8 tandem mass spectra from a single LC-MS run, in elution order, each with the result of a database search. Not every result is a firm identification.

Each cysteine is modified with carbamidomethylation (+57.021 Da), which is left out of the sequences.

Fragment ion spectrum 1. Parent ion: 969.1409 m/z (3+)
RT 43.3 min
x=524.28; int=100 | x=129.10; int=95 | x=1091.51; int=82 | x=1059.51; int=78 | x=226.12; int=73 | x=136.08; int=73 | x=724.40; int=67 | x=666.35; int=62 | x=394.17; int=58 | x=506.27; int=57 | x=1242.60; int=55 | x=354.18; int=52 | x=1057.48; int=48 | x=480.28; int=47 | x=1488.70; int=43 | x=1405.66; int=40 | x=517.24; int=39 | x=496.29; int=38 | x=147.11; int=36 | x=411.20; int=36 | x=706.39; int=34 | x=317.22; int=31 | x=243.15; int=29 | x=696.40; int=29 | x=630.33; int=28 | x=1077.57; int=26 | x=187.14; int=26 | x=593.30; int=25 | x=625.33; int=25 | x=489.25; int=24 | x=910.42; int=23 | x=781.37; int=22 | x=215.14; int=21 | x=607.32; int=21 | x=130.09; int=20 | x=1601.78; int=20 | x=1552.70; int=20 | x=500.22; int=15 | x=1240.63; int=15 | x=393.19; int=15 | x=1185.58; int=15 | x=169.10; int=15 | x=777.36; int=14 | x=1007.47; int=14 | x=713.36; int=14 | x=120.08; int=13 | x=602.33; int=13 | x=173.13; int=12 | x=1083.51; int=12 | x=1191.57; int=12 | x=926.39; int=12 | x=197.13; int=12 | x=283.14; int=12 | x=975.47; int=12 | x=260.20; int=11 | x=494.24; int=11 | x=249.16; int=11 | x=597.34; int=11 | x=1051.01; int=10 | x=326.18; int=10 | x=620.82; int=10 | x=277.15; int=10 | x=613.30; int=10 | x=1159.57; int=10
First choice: (-18.01)-EGNKITVPAGQYIM(+15.99)YGKFEDGEYGIK
How sure: 0.75
Close rivals: none of these, 0.25
Observed mass: 2904.401 Da
Assigned peaks: 120.08 immonium F | 129.10 y1-H2O | 130.09 y1-NH3 | 136.08 immonium Y | 147.11 y1 | 169.10 int PA | 187.14 int IT-CO | 197.13 int VP | 215.14 int IT | 226.12 int PAG | 243.15 int NK | 249.16 int YI-CO | 260.20 y2 | 277.15 int YI | 317.22 y3 | 354.18 int PAGQ | 393.19 b4-H2O | 394.17 b4-NH3 | 411.20 b4 | 480.28 y4 | 496.29 a5 | 506.27 b5-H2O | 517.24 int PAGQY | 524.28 b5 | 597.34 a6 | 607.32 b6-H2O | 620.82 b12++ | 625.33 b6 | 630.33 int PAGQYI | 666.35 y6 | 696.40 a7 | 706.39 b7-H2O | 724.40 b7 | 781.37 y7 | 910.42 y8 | 975.47 y17-CH4SO++ | 1007.47 y17++ | 1057.48 y9 | 1059.51 y19-CH4SO++ | 1077.57 b11 | 1091.51 y19++ | 1159.57 y21-CH4SO++ | 1185.58 y10 | 1191.57 y21++ | 1240.63 b12 | 1242.60 y11 | 1405.66 y12 | 1488.70 y13-CH4SO | 1552.70 y13 | 1601.78 y14-CH4SO

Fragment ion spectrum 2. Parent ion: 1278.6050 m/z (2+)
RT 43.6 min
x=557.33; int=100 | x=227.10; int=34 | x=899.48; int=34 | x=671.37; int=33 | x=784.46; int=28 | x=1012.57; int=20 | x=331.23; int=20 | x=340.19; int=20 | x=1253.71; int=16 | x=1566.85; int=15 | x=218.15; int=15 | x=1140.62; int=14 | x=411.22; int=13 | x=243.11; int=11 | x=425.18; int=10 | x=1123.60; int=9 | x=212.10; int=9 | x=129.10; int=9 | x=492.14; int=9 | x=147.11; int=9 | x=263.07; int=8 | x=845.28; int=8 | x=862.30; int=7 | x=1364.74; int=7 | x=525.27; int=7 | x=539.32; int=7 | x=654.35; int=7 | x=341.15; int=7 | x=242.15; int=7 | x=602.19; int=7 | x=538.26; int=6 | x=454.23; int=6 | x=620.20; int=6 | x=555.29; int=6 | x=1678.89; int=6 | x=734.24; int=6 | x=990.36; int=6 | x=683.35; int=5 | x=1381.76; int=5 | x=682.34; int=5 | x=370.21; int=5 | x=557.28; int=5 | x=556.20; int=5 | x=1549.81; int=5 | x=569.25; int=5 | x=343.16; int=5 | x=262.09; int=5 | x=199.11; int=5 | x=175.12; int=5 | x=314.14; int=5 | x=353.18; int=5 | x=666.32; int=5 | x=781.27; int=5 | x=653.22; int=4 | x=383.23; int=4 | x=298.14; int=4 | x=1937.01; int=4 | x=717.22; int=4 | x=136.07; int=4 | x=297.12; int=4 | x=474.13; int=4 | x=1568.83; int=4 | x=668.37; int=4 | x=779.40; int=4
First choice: M(+15.99)DNN(+0.98)QNQQGQQLQIDLNPEIAK
How sure: 0.65
Close rivals: M(+15.99)DN(+0.98)NQNQQGQQLQIDLNPEIAK, 0.35
Observed mass: 2555.195 Da
Assigned peaks, assuming the first: 129.10 y1-H2O | 147.11 y1 | 199.11 int PE-CO | 212.10 int NP | 218.15 y2 | 227.10 int PE | 242.15 int QL | 243.11 int QN | 263.07 b2 | 314.14 int QQG | 331.23 y3 | 340.19 int PEI | 341.15 int NPE | 343.16 int DLN | 370.21 int QQL | 411.22 int PEIA | 454.23 int LNPE | 474.13 b4-H2O | 492.14 b4 | 539.32 y5-H2O | 556.20 b5-CH4SO | 557.33 y5 | 602.19 b5-H2O | 620.20 b5 | 654.35 y6-NH3 | 671.37 y6 | 717.22 b6-NH3 | 734.24 b6 | 784.46 y7 | 845.28 b7-NH3 | 862.30 b7 | 899.48 y8 | 990.36 b8 | 1012.57 y9 | 1123.60 y10-NH3 | 1140.62 y10 | 1253.71 y11 | 1364.74 y12-NH3 | 1381.76 y12 | 1549.81 y14-NH3 | 1566.85 y14 | 1937.01 y17

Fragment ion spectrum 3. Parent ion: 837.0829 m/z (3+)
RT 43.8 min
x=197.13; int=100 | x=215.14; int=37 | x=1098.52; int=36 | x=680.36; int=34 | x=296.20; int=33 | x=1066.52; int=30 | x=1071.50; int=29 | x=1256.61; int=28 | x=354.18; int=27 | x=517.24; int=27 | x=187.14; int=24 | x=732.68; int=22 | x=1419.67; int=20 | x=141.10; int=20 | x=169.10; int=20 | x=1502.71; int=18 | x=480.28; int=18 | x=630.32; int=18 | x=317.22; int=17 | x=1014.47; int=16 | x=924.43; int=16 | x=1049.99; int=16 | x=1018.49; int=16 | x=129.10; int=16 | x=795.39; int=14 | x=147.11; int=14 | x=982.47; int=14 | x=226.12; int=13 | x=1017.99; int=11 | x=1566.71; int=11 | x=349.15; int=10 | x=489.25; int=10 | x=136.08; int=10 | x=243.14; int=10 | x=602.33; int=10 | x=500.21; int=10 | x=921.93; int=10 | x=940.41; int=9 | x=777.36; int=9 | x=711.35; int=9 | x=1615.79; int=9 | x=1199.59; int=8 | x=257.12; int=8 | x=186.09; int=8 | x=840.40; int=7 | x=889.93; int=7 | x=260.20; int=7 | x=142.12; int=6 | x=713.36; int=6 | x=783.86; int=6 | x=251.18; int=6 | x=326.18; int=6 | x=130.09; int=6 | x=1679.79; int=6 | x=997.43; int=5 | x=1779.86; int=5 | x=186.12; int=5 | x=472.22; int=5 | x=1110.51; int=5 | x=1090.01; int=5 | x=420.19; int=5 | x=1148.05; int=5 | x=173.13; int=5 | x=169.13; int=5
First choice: ITVPAGQYIM(+15.99)YGKFEDGE(+14.02)YGIK
How sure: 0.85
Close rivals: none of these, 0.15
Precursor error: +0.9 ppm
Observed mass: 2508.227 Da
Order taken from the database: I1-T2, G6-Q7, G17-E18
Assigned peaks: 129.10 y1-H2O | 130.09 y1-NH3 | 136.08 immonium Y | 141.10 int PA-CO | 147.11 y1 | 169.10 int PA | 186.09 int GQ | 186.12 int GK | 187.14 a2 | 197.13 b2-H2O | 215.14 b2 | 226.12 int PAG | 257.12 int AGQ | 260.20 y2 | 296.20 b3-H2O | 317.22 y3 | 349.15 int GQY | 354.18 int PAGQ | 420.19 int AGQY | 480.28 y4 | 517.24 int PAGQY | 630.32 int PAGQYI | 680.36 y6 | 732.68 y19+++ | 783.86 y13++ | 795.39 y7 | 840.40 y14++ | 889.93 y15-CH4SO++ | 921.93 y15++ | 924.43 y8 | 982.47 y17-CH4SO++ | 1014.47 y17++ | 1017.99 y18-CH4SO++ | 1018.49 y18-CH4SO++ iso1 | 1049.99 y18++ | 1066.52 y19-CH4SO++ | 1071.50 y9 | 1090.01 y19-NH3++ | 1098.52 y19++ | 1148.05 y20++ | 1199.59 y10 | 1256.61 y11 | 1419.67 y12 | 1502.71 y13-CH4SO | 1566.71 y13 | 1615.79 y14-CH4SO | 1679.79 y14

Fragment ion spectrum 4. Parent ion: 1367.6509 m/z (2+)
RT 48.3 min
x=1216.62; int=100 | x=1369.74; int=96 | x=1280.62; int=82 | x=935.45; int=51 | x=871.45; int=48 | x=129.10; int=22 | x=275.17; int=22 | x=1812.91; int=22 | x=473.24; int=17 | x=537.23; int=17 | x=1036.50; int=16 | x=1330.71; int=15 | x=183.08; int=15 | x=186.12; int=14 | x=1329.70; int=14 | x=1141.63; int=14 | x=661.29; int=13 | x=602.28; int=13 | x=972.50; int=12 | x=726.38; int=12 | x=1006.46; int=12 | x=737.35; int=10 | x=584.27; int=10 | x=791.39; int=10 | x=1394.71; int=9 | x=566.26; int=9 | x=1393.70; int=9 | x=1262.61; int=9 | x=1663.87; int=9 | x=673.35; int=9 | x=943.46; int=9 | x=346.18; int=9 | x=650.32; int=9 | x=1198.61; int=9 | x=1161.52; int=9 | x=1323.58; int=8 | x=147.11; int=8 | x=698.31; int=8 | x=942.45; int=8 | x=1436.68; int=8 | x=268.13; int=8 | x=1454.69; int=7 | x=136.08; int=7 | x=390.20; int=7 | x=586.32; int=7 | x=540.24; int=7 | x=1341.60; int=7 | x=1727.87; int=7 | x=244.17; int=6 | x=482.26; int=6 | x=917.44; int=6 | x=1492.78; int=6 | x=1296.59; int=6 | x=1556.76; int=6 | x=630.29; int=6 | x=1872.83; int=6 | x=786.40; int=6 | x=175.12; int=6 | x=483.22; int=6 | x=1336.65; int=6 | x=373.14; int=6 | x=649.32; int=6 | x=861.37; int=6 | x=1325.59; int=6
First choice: (+42.01)-ASDGKTNYEGLYIPFTPTSIM(+15.99)DGAK
How sure: 0.85
Close rivals: none of these, 0.15
Precursor error: +1.1 ppm
Observed mass: 2733.287 Da
Order taken from the database: A1-G4, K5-T6, N7-L11, P14-F15, P17-T18, G23-A24
Assigned peaks: 129.10 y1-H2O | 136.08 immonium Y | 147.11 y1 | 183.08 b2-H2O | 275.17 y3 | 346.18 int PFT | 373.14 b4 | 390.20 y4 | 473.24 y5-CH4SO | 483.22 b5-H2O | 537.23 y5 | 584.27 b6-H2O | 586.32 y6-CH4SO | 602.28 b6 | 650.32 y6 | 661.29 int PTSIM(+15.99)D | 673.35 y7-CH4SO | 698.31 b7-H2O | 737.35 y7 | 861.37 b8-H2O | 871.45 y9-CH4SO | 917.44 y9-H2O | 935.45 y9 | 972.50 y10-CH4SO | 1036.50 y10 | 1216.62 y12-CH4SO | 1262.61 y12-H2O | 1280.62 y12 | 1323.58 b12-H2O | 1329.70 y13-CH4SO | 1330.71 y13-CH4SO iso1 | 1341.60 b12 | 1393.70 y13 | 1394.71 y13 iso1 | 1436.68 b13-H2O | 1454.69 b13 | 1492.78 y14-CH4SO | 1556.76 y14

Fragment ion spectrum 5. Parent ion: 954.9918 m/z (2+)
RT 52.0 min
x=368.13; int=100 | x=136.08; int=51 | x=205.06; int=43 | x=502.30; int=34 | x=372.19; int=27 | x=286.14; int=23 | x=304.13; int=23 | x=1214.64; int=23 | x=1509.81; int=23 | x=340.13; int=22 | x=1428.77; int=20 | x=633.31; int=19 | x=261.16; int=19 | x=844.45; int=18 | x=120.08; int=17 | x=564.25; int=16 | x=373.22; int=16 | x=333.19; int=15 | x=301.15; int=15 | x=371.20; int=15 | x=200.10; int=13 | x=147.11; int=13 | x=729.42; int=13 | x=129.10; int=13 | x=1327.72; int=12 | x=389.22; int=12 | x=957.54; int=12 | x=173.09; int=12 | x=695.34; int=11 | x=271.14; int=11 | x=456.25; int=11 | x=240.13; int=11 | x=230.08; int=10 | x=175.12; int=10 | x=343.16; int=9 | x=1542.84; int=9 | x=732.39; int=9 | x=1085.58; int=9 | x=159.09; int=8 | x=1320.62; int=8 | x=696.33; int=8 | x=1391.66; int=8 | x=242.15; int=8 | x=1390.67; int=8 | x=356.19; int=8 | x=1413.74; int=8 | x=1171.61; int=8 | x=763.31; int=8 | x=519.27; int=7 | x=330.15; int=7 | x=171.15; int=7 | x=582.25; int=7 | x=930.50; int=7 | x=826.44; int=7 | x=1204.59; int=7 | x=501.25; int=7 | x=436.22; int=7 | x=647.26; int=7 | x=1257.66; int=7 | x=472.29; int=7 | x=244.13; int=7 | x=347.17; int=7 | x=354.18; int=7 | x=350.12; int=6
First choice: M(+15.99)GYLTIEQIN(+0.98)NILQNK
How sure: 0.98
Close rivals: n/a
Precursor error: +1.5 ppm
Observed mass: 1907.969 Da
Order taken from the database: M1-G2, N11-I12
Assigned peaks: 129.10 y1-H2O | 136.08 immonium Y | 147.11 y1 | 205.06 b2 | 230.08 int N(+0.98)N | 242.15 int QI | 244.13 y2-NH3 | 261.16 y2 | 304.13 b3-CH4SO | 340.13 a3 | 343.16 int IN(+0.98)N | 350.12 b3-H2O | 356.19 int LQN | 368.13 b3 | 371.20 y3-H2O | 372.19 y3-NH3 | 389.22 y3 | 456.25 int IN(+0.98)NI | 502.30 y4 | 564.25 b5-H2O | 582.25 b5 | 695.34 b6 | 729.42 y6 | 844.45 y7 | 957.54 y8 | 1085.58 y9 | 1214.64 y10 | 1327.72 y11 | 1390.67 b12-NH3 | 1391.66 b12-NH3 iso1 | 1428.77 y12

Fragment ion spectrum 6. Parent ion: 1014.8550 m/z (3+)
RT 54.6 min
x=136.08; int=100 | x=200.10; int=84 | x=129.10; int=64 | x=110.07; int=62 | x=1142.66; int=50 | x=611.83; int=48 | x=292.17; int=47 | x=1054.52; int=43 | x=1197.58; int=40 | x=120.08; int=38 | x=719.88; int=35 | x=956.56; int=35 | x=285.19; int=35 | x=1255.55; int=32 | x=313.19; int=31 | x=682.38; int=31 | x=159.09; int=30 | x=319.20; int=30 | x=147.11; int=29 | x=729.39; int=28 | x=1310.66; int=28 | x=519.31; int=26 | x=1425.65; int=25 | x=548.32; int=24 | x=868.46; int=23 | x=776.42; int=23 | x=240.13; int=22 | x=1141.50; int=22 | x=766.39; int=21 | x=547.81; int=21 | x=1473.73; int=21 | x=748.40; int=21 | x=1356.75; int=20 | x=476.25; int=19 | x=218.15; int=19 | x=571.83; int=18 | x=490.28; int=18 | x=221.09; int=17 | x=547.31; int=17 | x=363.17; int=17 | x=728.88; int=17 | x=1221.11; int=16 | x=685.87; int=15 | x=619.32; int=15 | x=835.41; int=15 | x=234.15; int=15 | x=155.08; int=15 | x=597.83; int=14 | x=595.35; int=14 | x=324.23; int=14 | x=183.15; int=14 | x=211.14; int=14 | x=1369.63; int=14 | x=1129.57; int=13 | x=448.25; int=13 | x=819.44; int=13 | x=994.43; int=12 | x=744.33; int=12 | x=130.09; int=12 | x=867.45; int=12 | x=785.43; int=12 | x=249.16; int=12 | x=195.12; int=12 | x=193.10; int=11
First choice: GAAIYKPAALHEFSLYLE(+14.02)GEWYSLTAK
How sure: 0.90
Close rivals: n/a
Precursor error: -3.5 ppm
Observed mass: 3041.543 Da
Order taken from the database: G1-A3, K6-L10, F13-S14, G19-E20, S23-L24
Assigned peaks: 110.07 immonium H | 120.08 immonium F | 129.10 y1-H2O | 130.09 y1-NH3 | 136.08 immonium Y | 147.11 y1 | 159.09 immonium W | 200.10 b3 | 218.15 y2 | 240.13 int PAA | 285.19 a4 | 292.17 int YK | 313.19 b4 | 319.20 y3 | 448.25 a5 | 476.25 b5 | 490.28 int PAALH | 519.31 y5 | 547.31 b11++ | 547.81 b11++ iso1 | 548.32 b11++ iso2 | 611.83 b12++ | 619.32 int PAALHE | 682.38 y6 | 719.88 b14-H2O++ | 728.88 b14++ | 729.39 b14++ iso1 | 776.42 b15-H2O++ | 785.43 b15++ | 868.46 y7 | 956.56 b10 | 1054.52 y9 | 1197.58 y10 | 1310.66 y11 | 1473.73 y12

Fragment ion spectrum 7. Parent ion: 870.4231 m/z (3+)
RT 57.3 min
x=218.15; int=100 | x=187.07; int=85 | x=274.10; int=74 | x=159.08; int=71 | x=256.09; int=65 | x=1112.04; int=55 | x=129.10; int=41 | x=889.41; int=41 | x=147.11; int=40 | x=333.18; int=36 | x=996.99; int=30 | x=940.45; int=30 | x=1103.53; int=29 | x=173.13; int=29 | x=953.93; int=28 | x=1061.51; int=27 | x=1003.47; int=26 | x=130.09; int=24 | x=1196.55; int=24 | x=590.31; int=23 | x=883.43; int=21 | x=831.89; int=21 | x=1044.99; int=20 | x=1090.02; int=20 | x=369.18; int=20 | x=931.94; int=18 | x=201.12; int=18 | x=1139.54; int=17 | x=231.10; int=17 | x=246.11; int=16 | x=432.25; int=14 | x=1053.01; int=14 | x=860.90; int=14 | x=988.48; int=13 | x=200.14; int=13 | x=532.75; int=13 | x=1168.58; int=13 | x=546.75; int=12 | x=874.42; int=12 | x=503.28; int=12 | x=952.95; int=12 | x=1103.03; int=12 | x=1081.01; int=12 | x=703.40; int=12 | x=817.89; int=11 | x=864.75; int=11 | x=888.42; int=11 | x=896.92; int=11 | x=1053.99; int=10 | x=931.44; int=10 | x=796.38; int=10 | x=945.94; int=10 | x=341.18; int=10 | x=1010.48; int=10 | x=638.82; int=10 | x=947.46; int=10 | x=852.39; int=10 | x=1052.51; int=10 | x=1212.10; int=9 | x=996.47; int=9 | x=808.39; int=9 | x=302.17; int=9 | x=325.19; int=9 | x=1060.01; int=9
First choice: DASLTEINPLVITEQDELSAVDAK with a potassium ion in place of a proton (+37.956 Da) (unlocalised)
How sure: 0.90
Close rivals: n/a
Taxon: Prevotella intermedia
Observed mass: 2608.247 Da
Assigned peaks: 129.10 y1-H2O | 130.09 y1-NH3 | 147.11 y1 | 159.08 a2 | 187.07 b2 | 200.14 y2-H2O | 201.12 y2-NH3 | 218.15 y2 | 231.10 int TE | 246.11 a3 | 256.09 b3-H2O | 274.10 b3 | 302.17 int SLT | 325.19 int INP | 333.18 y3 | 369.18 b4-H2O | 432.25 y4 | 503.28 y5 | 590.31 y6 | 703.40 y7 | 864.75 precursor-NH3+++ | 874.42 y16-H2O++ | 883.43 y16++ | 931.44 y17-H2O++ | 931.94 y17-NH3++ | 940.45 y17++ | 947.46 y9 | 988.48 y18-NH3++ | 996.99 y18++ | 1052.51 y19-H2O++ | 1053.01 y19-NH3++ | 1061.51 y19++ | 1103.03 y20-H2O++ | 1103.53 y20-NH3++ | 1112.04 y20++ | 1168.58 y21++ | 1212.10 y22++

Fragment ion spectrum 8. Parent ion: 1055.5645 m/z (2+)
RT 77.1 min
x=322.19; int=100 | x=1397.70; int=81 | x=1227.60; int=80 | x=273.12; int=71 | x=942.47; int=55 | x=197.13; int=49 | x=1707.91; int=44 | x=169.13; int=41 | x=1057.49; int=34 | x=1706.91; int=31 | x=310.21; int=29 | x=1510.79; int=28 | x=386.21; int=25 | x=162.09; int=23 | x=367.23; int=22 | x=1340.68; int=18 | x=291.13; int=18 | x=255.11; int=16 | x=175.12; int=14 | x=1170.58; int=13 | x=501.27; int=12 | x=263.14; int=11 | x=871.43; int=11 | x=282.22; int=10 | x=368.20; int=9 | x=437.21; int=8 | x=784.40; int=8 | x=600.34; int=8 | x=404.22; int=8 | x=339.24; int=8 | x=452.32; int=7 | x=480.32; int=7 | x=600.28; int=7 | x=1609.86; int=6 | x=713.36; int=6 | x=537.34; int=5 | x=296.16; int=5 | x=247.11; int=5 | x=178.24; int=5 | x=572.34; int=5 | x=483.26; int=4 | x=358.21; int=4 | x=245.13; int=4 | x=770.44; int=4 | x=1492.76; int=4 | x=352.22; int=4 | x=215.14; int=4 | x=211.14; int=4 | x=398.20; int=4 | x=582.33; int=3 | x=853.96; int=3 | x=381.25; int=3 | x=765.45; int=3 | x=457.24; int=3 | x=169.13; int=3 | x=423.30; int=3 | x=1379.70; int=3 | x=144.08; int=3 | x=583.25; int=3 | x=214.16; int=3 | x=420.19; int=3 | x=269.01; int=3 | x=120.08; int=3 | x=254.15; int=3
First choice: (+42.01)-FTLPVIGLGIDASALYDFR
How sure: 0.75
Close rivals: none of these, 0.25
Observed mass: 2109.114 Da
Assigned peaks: 120.08 immonium F | 162.09 a1 | 169.13 int PV-CO | 175.12 y1 | 197.13 int PV | 211.14 int LP | 215.14 int TL | 263.14 a2 | 273.12 b2-H2O | 291.13 b2 | 310.21 int LPV | 322.19 y2 | 367.23 int PVIG | 386.21 b3-H2O | 404.22 b3 | 420.19 y3-NH3 | 423.30 int LPVI | 437.21 y3 | 480.32 int PVIGL | 483.26 b4-H2O | 501.27 b4 | 537.34 int PVIGLG | 572.34 a5 | 582.33 b5-H2O | 583.25 y4-NH3 | 600.28 y4 | 600.34 b5 | 713.36 y5 | 770.44 b7 | 784.40 y6 | 853.96 y16++ | 871.43 y7 | 942.47 y8 | 1057.49 y9 | 1170.58 y10 | 1227.60 y11 | 1340.68 y12 | 1379.70 y13-H2O | 1397.70 y13 | 1510.79 y14 | 1609.86 y15 | 1706.91 y16 | 1707.91 y16 iso1

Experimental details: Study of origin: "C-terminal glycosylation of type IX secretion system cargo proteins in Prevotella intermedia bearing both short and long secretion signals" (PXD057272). Taxon: Prevotella intermedia ATCC 25611 = DSM 20706. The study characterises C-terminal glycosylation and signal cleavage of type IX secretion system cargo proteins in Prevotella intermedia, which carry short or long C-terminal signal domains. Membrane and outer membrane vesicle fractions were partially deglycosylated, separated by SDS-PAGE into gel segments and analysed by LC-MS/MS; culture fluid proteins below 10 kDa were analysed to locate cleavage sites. Conditions of this sample: strain: ATCC 25611; medium: brain-heart infusion and tryptic soy broth with hemin, vitamin K and cysteine; time: 24 h growth. Peptides were generated by digestion with trypsin. What were the spectra measured on? Orbitrap Fusion Lumos.